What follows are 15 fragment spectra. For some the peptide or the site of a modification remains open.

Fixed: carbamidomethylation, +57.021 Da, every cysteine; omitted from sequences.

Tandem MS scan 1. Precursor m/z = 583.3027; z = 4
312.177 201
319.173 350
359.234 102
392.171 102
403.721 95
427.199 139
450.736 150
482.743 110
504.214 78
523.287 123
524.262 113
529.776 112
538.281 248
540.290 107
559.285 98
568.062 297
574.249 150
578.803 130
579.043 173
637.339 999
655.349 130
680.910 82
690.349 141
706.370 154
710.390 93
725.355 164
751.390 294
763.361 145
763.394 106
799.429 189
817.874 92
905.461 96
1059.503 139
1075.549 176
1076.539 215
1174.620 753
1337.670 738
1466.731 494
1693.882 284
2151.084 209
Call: HELKEDIQLLSCRM[Oxidation]TALEK 40%
Measured neutral mass: 2329.182 Da
Fragment annotation:
mz,ion
319.17,b_5^2
578.80,precursor-H2O^4
579.04,precursor-NH3^4
637.34,b_5
690.35,y_6-H2O
725.36,b_12-NH3^2
1466.73,b_12
1693.88,y_14

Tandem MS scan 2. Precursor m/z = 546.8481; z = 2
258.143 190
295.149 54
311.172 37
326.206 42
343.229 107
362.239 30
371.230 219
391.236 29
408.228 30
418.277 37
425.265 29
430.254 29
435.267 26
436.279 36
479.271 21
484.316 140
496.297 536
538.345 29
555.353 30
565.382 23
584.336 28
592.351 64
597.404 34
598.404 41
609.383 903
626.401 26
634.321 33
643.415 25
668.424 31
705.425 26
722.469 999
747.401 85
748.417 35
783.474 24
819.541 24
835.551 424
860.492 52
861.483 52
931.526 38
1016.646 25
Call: SGIIIIAIHR 99%
Mass error: +0.1 ppm
Share of listed intensity explained: 81%
Backbone bonds with an ion: 5 of 9
Measured neutral mass: 1091.682 Da
Order not fixed by the main ion series: S1-I3, I8-R10
Fragment annotation:
mz,ion
258.14,b_3
295.15,y_2-NH3
371.23,b_4
408.23,y_3-NH3
418.28,y_7^2
425.27,y_3
479.27,y_4-NH3
484.32,b_5
496.30,y_4
538.35,precursor-NH3^2
592.35,y_5-NH3
597.40,b_6
609.38,y_5
668.42,b_7
722.47,y_6
835.55,y_7

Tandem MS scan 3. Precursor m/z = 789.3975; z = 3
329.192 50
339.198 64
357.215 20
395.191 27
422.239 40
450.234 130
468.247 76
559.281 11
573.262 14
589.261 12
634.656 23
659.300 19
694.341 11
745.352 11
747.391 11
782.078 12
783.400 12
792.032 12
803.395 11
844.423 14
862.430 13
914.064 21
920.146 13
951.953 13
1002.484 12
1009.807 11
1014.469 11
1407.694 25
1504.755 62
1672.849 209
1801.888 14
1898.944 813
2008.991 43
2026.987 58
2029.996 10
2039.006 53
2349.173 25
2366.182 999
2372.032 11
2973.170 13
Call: EPLQPEPAPPRPSGPATAEDPGR 90%
Mass error: +1.9 ppm
Share of listed intensity explained: 86%
Backbone bonds with an ion: 9 of 22
Measured neutral mass: 2365.171 Da
Order not fixed by the main ion series: E1-L3, P7-A8, P10-A16, T17-A18, E19-D20, P21-R23
Fragment annotation:
mz,ion
329.19,y_3
395.19,int PEPA
450.23,b_4-H2O
468.25,b_4
573.26,y_5
694.34,b_6
745.35,y_7
783.40,precursor-H2O^3
844.42,b_8-H2O
862.43,b_8
1407.69,y_14
1504.76,y_15
1672.85,y_17
1801.89,y_18
1898.94,y_19
2008.99,y_20-H2O
2026.99,y_20
2366.18,precursor

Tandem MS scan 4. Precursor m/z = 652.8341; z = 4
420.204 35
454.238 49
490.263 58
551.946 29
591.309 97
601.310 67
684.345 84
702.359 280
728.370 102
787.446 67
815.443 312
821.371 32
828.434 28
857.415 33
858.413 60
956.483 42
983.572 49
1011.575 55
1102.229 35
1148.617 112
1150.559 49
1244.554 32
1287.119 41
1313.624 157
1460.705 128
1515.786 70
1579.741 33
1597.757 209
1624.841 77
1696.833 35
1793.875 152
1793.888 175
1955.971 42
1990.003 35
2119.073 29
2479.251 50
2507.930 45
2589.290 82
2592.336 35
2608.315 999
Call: ARPEFTLPVHFYGHVEHTSQGAK 99%
Mass error: +3.5 ppm
Share of listed intensity explained: 81%
Backbone bonds with an ion: 15 of 22
Measured neutral mass: 2607.307 Da
Order not fixed by the main ion series: A1-E4, S19-K23
Fragment annotation:
mz,ion
420.20,y_8-H2O^2
454.24,b_4
490.26,y_5
591.31,y_6
601.31,b_5
684.35,b_6-H2O
702.36,b_6
728.37,y_7
787.45,a_7
815.44,b_7
857.42,y_8
956.48,y_9
983.57,a_9
1011.58,b_9
1148.62,b_10
1150.56,y_11
1313.62,y_12
1460.71,y_13
1515.79,b_13
1579.74,y_14-H2O
1597.76,y_14
1696.83,y_15
1793.88,y_16
1990.00,y_18-H2O
2119.07,b_18
2608.32,precursor

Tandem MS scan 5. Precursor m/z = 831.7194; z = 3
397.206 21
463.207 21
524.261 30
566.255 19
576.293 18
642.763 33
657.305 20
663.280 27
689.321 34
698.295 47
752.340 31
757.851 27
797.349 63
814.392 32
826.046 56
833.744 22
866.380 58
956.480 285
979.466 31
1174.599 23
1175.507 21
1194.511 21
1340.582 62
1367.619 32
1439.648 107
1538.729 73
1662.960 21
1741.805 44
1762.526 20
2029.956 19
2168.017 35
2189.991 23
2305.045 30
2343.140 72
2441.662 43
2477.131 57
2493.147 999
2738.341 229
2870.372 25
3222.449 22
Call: STHHLASHGFYEFLNWFDER 99%
Mass error: +2.6 ppm
Share of listed intensity explained: 51%
Backbone bonds with an ion: 10 of 19
Measured neutral mass: 2492.136 Da
Order not fixed by the main ion series: S1-T2, A6-E12, F17-D18, E19-R20
Fragment annotation:
mz,ion
463.21,b_4
566.26,y_4
576.29,b_5
752.34,y_5
757.85,b_13^2
814.39,b_14^2
826.05,precursor-NH3^3
866.38,y_6
979.47,y_7
1367.62,b_12
1741.81,b_15
2168.02,y_17
2189.99,b_18
2305.05,y_18
2493.15,precursor

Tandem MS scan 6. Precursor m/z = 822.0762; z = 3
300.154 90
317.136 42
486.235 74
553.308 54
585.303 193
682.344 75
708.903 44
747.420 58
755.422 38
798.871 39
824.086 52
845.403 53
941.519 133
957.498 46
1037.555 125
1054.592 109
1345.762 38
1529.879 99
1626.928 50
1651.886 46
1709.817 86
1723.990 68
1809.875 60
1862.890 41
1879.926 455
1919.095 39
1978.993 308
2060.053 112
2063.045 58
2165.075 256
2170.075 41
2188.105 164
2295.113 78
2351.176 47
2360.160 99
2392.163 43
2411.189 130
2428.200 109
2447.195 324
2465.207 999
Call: GLEWVAVISYDGSNKYYADSVK 90%
Mass error: +4.4 ppm
Share of listed intensity explained: 34%
Backbone bonds with an ion: 7 of 21
Measured neutral mass: 2463.207 Da
Order not fixed by the main ion series: G1-E3, A6-V7, S9-K15, Y17-K22
Fragment annotation:
mz,ion
300.15,b_3
486.24,b_4
585.30,b_5
682.34,y_6
755.42,b_7
798.87,y_14^2
845.40,y_7
1709.82,y_15
1862.89,y_17-NH3
1879.93,y_17
1978.99,y_18
2165.08,y_19

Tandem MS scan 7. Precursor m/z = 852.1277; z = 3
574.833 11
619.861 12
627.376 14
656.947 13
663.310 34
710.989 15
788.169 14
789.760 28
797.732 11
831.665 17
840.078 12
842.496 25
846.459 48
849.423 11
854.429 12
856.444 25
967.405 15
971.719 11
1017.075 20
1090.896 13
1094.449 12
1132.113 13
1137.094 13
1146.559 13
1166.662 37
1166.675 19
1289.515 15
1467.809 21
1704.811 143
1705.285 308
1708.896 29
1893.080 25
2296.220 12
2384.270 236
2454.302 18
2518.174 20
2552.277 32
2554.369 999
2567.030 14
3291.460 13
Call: VAPEEHPTLLTEAPLNPKANREK 60%
Measured neutral mass: 2553.361 Da
Fragment annotation:
mz,ion
574.83,y_10-H2O^2
663.31,b_6
842.50,y_7
846.46,precursor-NH3^3
1166.66,y_10
1467.81,y_13
2384.27,y_21
2554.37,precursor

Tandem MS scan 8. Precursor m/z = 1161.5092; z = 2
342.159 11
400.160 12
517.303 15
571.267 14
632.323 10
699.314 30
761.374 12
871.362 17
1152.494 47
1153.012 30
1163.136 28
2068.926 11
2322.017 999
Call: DHFGLEGDEESTMLEDSVSPK 90%
Mass error: +1.4 ppm
Share of listed intensity explained: 95%
Backbone bonds with an ion: 6 of 20
Measured neutral mass: 2321.004 Da
Order not fixed by the main ion series: D1-F3, G4-E6, G7-D8, E9-L14, S17-K21
Fragment annotation:
mz,ion
400.16,b_3
517.30,y_5
632.32,y_6
699.31,b_6
761.37,y_7
871.36,b_8
1152.49,precursor-H2O^2
1153.01,precursor-NH3^2
2322.02,precursor

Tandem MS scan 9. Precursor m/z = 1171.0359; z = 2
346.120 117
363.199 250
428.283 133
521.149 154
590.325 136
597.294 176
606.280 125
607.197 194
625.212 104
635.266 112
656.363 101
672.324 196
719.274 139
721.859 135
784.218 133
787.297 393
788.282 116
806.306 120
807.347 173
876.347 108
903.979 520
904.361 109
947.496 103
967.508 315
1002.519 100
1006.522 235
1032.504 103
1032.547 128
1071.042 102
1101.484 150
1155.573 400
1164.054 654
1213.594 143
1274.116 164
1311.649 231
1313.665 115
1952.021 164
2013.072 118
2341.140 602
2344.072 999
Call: DYTEDYIQTGPGQLYAYSTR 60%
Measured neutral mass: 2340.057 Da
Fragment annotation:
mz,ion
363.20,y_3
597.29,y_5
1155.57,y_10
1313.67,y_12

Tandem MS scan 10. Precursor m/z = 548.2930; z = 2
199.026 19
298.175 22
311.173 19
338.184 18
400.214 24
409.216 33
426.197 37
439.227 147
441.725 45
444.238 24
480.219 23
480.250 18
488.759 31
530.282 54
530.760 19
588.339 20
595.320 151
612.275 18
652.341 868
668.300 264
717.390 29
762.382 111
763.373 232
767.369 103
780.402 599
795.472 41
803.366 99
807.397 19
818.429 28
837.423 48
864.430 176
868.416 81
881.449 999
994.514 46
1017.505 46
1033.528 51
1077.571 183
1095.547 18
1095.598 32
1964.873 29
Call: TLTQGGVTYR 99%
Mass error: -0.5 ppm
Share of listed intensity explained: 71%
Backbone bonds with an ion: 7 of 9
Measured neutral mass: 1094.571 Da
Order not fixed by the main ion series: G6-V7, Y9-R10
Fragment annotation:
mz,ion
298.18,b_3-H2O
338.18,y_2
439.23,y_3
444.24,b_4
488.76,y_9-H2O^2
595.32,y_5
652.34,y_6
762.38,y_7-H2O
763.37,y_7-NH3
780.40,y_7
864.43,y_8-NH3
881.45,y_8
994.51,y_9

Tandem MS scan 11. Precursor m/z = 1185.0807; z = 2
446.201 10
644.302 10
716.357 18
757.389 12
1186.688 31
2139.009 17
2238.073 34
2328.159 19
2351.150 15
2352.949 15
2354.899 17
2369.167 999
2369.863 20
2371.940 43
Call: TIETRDGEVVSEATQQQHEVL 60%
Measured neutral mass: 2368.147 Da
Fragment annotation:
mz,ion
716.36,b_6
2139.01,b_19
2238.07,b_20
2369.17,precursor

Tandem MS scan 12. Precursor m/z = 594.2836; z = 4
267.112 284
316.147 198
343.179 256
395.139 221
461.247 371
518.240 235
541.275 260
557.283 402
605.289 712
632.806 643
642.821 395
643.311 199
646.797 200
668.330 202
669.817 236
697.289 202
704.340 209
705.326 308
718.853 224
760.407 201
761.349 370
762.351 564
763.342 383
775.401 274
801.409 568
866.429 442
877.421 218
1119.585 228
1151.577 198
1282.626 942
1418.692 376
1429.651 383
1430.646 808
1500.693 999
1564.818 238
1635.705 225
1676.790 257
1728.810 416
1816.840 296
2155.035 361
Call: MASVGLSDIAM[Oxidation]DTTVTHATSHGR 85%
Mass error: +0.0 ppm
Share of listed intensity explained: 36%
Backbone bonds with an ion: 7 of 22
Measured neutral mass: 2373.105 Da
Order not fixed by the main ion series: M1-S7, D12-V15, T16-A18, T19-R23
Fragment annotation:
mz,ion
541.28,b_6-H2O
557.28,y_5
632.81,y_12-H2O^2
761.35,b_8
866.43,y_8
1282.63,y_12
1429.65,y_13
1500.69,y_14
1728.81,y_16
2155.04,y_21-NH3

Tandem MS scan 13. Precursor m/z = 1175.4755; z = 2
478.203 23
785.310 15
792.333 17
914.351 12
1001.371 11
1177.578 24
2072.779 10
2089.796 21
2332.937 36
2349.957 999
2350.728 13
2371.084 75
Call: FICFQDSQWHSECFNCGK 90%
Mass error: -1.6 ppm
Share of listed intensity explained: 87%
Backbone bonds with an ion: 5 of 17
Measured neutral mass: 2348.936 Da
Order not fixed by the main ion series: F1-I2, C3-H10, C13-F14, N15-K18
Fragment annotation:
mz,ion
478.20,y_4
785.31,y_6
914.35,y_7
1001.37,y_8
2072.78,y_16-NH3
2089.80,y_16
2349.96,precursor

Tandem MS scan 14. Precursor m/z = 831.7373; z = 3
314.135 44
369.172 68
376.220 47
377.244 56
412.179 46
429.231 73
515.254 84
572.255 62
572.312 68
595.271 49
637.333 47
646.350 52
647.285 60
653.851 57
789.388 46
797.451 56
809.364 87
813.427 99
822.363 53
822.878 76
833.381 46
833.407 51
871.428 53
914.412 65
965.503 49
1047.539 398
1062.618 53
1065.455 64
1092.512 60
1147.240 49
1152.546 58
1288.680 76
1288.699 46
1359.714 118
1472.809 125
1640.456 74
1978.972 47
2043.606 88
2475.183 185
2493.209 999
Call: EKEQCCVSLAAGLPHFSSGIFR 90%
Mass error: -1.6 ppm
Share of listed intensity explained: 53%
Backbone bonds with an ion: 6 of 21
Measured neutral mass: 2492.190 Da
Order not fixed by the main ion series: E1-Q4, C5-S8, A11-L13, P14-H15, F16-R22
Fragment annotation:
mz,ion
369.17,b_3-H2O
515.25,b_4
572.31,y_10-NH3^2
813.43,y_7
1047.54,y_9
1288.68,y_12
1359.71,y_13
1472.81,y_14
1978.97,y_18
2493.21,precursor

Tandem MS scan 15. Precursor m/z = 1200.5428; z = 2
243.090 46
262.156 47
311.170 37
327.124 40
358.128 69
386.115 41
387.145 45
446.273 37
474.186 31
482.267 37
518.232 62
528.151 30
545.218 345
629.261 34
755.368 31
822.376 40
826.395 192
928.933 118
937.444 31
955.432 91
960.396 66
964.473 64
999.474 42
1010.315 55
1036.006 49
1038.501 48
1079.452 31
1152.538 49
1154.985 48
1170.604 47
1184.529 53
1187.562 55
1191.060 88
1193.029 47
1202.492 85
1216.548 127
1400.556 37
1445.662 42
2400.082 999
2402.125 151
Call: TDDAAAPALETQPQGDEEDIASR 90%
Mass error: -0.6 ppm
Share of listed intensity explained: 57%
Backbone bonds with an ion: 7 of 22
Measured neutral mass: 2399.071 Da
Order not fixed by the main ion series: T1-A4, P7-L9, T11-Q12, P13-D19, I20-R23
Fragment annotation:
mz,ion
311.17,int AAAP
446.27,y_4
474.19,b_5
545.22,b_6
826.40,b_9
937.44,b_10-H2O
955.43,b_10
999.47,y_19^2
1184.53,b_12
1216.55,y_11
1445.66,y_13
2400.08,precursor

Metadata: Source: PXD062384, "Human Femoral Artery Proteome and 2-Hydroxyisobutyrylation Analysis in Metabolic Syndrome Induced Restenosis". The material is from Homo sapiens. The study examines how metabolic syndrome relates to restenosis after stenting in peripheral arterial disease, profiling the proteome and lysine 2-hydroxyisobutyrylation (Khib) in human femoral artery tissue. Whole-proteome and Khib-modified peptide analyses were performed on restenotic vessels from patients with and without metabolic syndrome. Protease: trypsin. Spectra from timsTOF Pro. Where isotope peaks gave a fragment's charge, it was converted to its singly charged m/z.